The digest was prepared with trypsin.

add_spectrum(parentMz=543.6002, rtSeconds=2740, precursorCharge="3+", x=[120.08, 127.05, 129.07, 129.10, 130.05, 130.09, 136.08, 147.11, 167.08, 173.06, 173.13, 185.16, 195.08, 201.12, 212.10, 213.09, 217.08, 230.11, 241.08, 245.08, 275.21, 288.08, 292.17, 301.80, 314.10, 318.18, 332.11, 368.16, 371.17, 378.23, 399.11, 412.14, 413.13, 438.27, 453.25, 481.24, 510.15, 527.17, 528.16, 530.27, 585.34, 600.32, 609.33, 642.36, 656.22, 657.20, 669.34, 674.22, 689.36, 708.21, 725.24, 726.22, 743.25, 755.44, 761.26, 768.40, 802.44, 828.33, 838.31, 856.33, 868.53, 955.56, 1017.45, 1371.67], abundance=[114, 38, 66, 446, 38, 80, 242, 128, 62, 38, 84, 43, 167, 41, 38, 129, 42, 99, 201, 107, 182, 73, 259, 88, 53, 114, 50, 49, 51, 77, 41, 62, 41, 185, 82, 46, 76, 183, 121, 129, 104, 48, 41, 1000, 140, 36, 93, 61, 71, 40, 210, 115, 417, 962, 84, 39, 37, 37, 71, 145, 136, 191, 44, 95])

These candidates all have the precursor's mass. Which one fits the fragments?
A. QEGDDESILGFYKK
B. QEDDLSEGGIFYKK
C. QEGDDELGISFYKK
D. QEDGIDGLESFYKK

Best fit: A

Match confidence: 99%
Annotation: 147.11 [y1] | 275.21 [y2] | 438.27 [y3] | 585.34 [y4] | 642.36 [y5] | 755.44 [y6] | 378.23 [y6(2+)] | 868.53 [y7] | 955.56 [y8] | 600.32 [y10(2+)] | 1371.67 [y12] | 674.22 [b6] | 761.26 [b7] | 129.10 [y1-H2O] | 130.09 [y1-NH3] | 241.08 [b2-NH3] | 412.14 [b4-H2O] | 413.13 [b4-NH3] | 527.17 [b5-H2O] | 528.16 [b5-NH3] | 656.22 [b6-H2O] | 657.20 [b6-NH3] | 743.25 [b7-H2O] | 856.33 [b8-H2O] | 230.11 [a2] | 173.06 [int. GD] | 173.13 [int. SI-CO] | 201.12 [int. SI] | 217.08 [int. ES] | 245.08 [int. DE] | 288.08 [int. GDD] | 292.17 [int. YK] | 314.10 [int. DES-H2O] | 318.18 [int. LGF] | 332.11 [int. DES] | 368.16 [int. GFY] | 481.24 [int. LGFY] | 136.08 [Imm-Y]